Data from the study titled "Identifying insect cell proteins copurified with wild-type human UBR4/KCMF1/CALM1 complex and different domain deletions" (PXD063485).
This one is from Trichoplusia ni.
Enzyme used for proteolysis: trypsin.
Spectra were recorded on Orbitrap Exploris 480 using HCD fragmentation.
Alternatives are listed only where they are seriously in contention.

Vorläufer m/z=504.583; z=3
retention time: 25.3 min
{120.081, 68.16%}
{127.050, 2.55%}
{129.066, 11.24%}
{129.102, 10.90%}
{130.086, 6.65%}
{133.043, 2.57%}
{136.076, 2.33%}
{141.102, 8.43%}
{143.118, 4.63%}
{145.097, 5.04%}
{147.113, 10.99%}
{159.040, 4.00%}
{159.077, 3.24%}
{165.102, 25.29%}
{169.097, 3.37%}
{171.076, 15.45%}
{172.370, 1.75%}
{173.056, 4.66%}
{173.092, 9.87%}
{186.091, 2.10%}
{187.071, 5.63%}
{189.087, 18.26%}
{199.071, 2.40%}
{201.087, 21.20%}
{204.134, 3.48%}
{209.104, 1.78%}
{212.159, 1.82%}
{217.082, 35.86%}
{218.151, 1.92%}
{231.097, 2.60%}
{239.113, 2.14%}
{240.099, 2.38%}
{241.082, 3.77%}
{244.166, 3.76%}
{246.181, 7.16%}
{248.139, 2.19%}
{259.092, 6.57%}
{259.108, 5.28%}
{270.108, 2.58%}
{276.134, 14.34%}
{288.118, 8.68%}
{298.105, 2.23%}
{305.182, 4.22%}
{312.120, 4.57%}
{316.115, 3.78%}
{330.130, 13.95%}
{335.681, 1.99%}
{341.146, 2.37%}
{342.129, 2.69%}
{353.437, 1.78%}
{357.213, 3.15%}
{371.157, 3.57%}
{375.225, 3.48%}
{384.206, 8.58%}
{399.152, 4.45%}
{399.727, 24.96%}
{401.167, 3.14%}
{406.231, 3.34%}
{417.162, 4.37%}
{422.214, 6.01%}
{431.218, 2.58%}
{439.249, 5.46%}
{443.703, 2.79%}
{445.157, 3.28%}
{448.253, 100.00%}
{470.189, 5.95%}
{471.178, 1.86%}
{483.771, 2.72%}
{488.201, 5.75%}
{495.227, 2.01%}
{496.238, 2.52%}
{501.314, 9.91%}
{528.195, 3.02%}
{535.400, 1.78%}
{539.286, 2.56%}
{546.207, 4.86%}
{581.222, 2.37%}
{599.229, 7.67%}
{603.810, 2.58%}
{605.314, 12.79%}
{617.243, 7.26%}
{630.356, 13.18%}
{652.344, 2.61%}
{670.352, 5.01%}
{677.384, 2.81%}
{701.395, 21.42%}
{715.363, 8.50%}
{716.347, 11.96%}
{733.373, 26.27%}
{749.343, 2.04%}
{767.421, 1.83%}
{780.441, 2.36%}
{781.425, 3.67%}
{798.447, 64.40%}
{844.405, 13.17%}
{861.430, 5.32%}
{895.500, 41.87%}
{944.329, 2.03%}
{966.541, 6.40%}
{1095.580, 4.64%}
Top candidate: TDAEEAPPAETRPK, probability 99%
Mods: none
Formula: C63H102N18O25
Intensity explained: 61%
Cleavages seen: 11 of 13
Organism: Trichoplusia ni
Neutral mass: 1510.727 Da
Peak assignments: 129.102 [y1-H2O], 130.086 [y1-NH3], 141.102 [int AP-CO], 147.113 [y1], 159.077 [int DA-CO], 169.097 [int AP], 173.092 [int AE-CO], 187.071 [int DA], 189.087 [a2], 199.071 [b2-H2O], 201.087 [int AE], 217.082 [b2], 231.097 [int ET], 241.082 [int EE-H2O], 244.166 [y2], 259.092 [int EE], 270.108 [b3-H2O], 288.118 [b3], 298.105 [int DAE-H2O], 312.120 [int AEE-H2O], 316.115 [int DAE], 330.130 [int AEE], 399.152 [b4-H2O], 399.727 [y7++], 401.167 [int AEEA], 417.162 [b4], 439.249 [y8-H2O++], 445.157 [int DAEE], 448.253 [y8++], 483.771 [y9++], 496.238 [int PPAET], 501.314 [y4], 528.195 [b5-H2O], 539.286 [y10-H2O++], 546.207 [b5], 599.229 [b6-H2O], 603.810 [y11-H2O++], 617.243 [b6], 630.356 [y5], 652.344 [int PPAETR], 701.395 [y6], 780.441 [y7-H2O], 781.425 [y7-NH3], 798.447 [y7], 895.500 [y8], 966.541 [y9], 1095.580 [y10]